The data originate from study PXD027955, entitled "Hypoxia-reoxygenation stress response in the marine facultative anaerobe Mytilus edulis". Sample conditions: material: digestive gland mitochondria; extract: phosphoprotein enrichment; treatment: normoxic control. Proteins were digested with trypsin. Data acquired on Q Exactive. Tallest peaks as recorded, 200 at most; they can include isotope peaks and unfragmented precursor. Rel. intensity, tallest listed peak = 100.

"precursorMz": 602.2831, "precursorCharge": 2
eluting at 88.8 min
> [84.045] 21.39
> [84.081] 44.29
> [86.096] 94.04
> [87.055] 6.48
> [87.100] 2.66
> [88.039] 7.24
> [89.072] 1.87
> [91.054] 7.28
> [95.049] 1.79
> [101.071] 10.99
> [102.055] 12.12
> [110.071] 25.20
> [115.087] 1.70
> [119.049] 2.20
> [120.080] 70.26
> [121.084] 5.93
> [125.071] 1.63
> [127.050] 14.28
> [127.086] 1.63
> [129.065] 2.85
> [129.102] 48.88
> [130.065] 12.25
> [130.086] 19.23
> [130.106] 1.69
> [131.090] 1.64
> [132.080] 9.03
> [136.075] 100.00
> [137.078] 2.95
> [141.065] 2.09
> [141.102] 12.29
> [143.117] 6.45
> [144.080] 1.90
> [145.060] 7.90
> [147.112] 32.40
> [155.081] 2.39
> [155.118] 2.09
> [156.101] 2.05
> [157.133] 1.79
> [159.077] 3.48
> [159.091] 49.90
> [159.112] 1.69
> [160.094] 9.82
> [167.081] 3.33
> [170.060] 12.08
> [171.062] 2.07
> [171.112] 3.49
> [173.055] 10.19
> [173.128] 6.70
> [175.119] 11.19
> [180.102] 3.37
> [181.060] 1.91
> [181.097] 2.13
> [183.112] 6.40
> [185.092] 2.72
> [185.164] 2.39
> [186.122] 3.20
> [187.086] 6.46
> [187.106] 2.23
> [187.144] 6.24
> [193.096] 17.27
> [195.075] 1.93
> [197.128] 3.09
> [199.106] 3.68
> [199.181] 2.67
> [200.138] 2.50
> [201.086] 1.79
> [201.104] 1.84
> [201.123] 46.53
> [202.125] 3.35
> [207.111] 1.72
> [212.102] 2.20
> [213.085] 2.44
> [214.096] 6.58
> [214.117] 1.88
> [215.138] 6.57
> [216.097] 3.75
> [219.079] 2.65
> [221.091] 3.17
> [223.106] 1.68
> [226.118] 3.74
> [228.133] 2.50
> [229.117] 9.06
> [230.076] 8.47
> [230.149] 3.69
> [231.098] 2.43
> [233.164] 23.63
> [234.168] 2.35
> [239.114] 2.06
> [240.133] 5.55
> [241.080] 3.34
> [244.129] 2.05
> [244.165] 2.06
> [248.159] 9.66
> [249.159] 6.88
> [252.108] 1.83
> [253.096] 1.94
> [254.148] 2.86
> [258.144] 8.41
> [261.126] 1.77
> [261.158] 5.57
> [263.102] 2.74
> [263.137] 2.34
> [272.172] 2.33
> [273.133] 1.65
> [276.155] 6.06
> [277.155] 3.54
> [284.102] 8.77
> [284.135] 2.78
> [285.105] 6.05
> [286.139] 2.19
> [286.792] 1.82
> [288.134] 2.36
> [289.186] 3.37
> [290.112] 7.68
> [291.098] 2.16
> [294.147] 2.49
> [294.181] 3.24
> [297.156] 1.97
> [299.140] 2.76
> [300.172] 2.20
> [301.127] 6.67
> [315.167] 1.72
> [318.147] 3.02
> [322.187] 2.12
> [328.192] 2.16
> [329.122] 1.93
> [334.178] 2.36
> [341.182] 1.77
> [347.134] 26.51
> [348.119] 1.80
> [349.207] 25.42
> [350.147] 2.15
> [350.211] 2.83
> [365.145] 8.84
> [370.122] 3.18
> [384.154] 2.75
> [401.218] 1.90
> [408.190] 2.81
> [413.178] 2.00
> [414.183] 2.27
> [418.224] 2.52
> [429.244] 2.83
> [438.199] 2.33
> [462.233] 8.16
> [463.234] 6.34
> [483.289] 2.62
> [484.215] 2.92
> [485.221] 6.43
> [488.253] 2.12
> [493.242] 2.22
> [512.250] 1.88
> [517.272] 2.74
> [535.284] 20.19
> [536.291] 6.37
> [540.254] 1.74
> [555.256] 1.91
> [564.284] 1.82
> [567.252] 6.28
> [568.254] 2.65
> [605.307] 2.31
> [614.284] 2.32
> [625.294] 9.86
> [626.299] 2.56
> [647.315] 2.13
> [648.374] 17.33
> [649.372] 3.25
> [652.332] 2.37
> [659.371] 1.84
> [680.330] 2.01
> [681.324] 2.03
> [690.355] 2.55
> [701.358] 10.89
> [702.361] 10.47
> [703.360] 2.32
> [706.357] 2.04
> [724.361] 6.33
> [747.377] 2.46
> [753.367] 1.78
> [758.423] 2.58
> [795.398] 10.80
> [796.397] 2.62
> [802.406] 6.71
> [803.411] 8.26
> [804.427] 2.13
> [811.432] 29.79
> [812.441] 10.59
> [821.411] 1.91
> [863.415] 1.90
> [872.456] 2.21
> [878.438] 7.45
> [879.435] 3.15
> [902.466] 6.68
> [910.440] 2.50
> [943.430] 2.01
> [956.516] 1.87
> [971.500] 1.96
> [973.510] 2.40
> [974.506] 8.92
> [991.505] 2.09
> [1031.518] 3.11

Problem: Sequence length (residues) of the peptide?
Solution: Residue count: 10.

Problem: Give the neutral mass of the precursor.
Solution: It comes to 1202.552 Da, via (m/z − 1.00728) × 2.

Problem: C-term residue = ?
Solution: Lysine, K.

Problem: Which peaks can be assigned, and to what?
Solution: 147.11 [y1]; 248.16 [y2]; 349.21 [y3]; 535.28 [y4]; 648.37 [y5]; 811.43 [y6]; 1031.52 [y8]; 173.06 [b2]; 230.08 [b3]; 129.10 [y1-18]; 130.09 [y1-17]; 230.15 [y2-18]; 517.27 [y4-18]; 145.06 [a2]; 384.15 [int(GYY)]; 401.22 [int(LWT)]; 463.23 [int(YLW)]; 626.30 [int(YYLW)]; 84.08 [imm(K-17)]; 86.10 [imm(L/I)]; 88.04 [imm(D)]; 136.08 [imm(Y)]; 159.09 [imm(W)]; 87.10 [imm(L/I) M+1]; 130.11 [y1-18 M+1]; 131.09 [y1-17 M+1]; 137.08 [imm(Y) M+1]; 160.09 [imm(W) M+1]; 350.21 [y3 M+1]; 536.29 [y4 M+1]; 649.37 [y5 M+1]; 812.44 [y6 M+1]

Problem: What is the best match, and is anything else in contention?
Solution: GDGYYLWTTK (strong)

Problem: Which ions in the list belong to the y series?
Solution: y1, y2, y3, y4, y5, y6 and y8.

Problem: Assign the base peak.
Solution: m/z 136.075 is labelled imm(Y), which refers to the immonium ion of tyrosine.